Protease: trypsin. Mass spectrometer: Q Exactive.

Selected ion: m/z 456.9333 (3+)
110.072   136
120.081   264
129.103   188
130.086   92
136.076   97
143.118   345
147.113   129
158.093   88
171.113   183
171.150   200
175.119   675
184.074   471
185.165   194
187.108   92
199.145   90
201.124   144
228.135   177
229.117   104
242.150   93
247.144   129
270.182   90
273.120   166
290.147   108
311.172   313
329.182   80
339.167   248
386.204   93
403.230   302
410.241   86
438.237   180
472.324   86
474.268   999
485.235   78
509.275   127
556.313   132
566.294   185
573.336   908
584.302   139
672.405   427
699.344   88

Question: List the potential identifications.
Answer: EGGIVAGIVVALDR (0.99)

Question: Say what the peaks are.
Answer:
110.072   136 ?
120.081   264 ?
129.103   188 ?
130.086   92 ?
136.076   97 ?
143.118   345 internal GI-CO
147.113   129 ?
158.093   88 y1-NH3
171.113   183 internal GI
171.150   200 internal VV-CO
175.119   675 y1
184.074   471 ?
185.165   194 ?
187.108   92 ?
199.145   90 internal VV
201.124   144 internal LD-CO
228.135   177 internal GGI
229.117   104 internal LD
242.150   93 internal AGI
247.144   129 ?
270.182   90 internal GIV
273.120   166 y2-NH3
290.147   108 y2
311.172   313 ?
329.182   80 ?
339.167   248 b4-H2O
386.204   93 y3-NH3
403.230   302 y3
410.241   86 ?
438.237   180 b5-H2O
472.324   86 ?
474.268   999 y4
485.235   78 ?
509.275   127 b6-H2O
556.313   132 y5-NH3
566.294   185 b7-H2O
573.336   908 y5
584.302   139 b7
672.405   427 y6
699.344   88 ?

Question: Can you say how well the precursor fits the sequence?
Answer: Expected m/z 456.9330; deviation +0.6 ppm.